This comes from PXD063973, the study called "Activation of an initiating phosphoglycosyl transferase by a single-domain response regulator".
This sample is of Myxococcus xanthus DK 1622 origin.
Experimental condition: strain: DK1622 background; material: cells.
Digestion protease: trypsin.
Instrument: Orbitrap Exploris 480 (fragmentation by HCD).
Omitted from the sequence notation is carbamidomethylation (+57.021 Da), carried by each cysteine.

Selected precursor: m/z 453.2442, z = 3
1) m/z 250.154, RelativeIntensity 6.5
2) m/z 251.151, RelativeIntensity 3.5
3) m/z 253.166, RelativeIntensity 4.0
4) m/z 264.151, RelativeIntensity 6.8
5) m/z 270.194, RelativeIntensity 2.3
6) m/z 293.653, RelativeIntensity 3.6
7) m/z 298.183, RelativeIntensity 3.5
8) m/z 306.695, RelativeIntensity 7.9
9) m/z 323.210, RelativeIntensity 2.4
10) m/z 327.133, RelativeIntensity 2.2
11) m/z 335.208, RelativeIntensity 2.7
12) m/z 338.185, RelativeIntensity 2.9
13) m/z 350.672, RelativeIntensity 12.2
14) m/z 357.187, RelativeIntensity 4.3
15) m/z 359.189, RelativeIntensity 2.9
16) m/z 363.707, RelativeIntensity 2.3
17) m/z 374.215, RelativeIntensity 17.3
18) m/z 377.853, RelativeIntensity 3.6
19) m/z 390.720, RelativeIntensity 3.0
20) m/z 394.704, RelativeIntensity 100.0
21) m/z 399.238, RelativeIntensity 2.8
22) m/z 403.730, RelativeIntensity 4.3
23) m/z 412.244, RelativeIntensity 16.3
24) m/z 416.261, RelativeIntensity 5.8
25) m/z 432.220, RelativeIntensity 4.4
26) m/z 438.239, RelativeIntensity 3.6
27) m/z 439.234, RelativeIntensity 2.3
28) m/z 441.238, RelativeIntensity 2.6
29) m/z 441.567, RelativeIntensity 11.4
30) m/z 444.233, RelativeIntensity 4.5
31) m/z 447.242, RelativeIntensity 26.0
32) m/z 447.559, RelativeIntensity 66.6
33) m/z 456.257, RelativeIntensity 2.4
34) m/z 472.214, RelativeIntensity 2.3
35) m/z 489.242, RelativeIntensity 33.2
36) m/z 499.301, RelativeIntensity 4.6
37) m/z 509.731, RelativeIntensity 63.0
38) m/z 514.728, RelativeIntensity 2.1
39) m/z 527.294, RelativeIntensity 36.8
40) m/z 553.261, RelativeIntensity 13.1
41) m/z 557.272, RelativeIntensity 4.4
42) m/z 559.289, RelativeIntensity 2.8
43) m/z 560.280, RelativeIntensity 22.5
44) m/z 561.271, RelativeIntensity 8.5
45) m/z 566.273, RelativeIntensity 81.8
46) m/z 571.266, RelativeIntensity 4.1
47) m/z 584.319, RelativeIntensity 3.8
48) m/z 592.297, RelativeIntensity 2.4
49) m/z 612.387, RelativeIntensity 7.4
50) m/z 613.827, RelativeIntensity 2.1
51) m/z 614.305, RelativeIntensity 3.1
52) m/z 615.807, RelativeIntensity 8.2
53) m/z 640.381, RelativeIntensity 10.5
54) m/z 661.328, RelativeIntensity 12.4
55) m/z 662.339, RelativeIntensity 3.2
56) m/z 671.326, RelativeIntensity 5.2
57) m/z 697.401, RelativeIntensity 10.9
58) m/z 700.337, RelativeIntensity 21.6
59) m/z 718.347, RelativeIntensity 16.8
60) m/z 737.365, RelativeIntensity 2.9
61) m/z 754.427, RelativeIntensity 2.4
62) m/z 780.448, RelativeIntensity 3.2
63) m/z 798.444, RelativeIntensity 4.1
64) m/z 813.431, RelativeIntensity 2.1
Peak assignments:
y3 374.215
y4 489.242
y5 560.280
y6 661.328
y7 718.347
b2 270.194
b3 399.238
b4 527.294
b4^2+ 264.151
b5 640.381
b6 697.401
b7 798.444
y3-NH3 357.187
y4-NH3 472.214
y7-H2O 700.337
y7-H2O^2+ 350.672
y11-NH3^2+ 614.305
b2-NH3 253.166
b7-H2O^2+ 390.720
a4 499.301
a5 612.387
prec-H2O^3+ 447.242
Peptide call: LREQLGTADQAR (99%)
Chemical formula: C55H96N20O20; Mass error: -0.2 ppm; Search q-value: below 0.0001; Protein: histidine kinase (MXAN_6223, Q1CZ19); Protein's organism: Myxococcus xanthus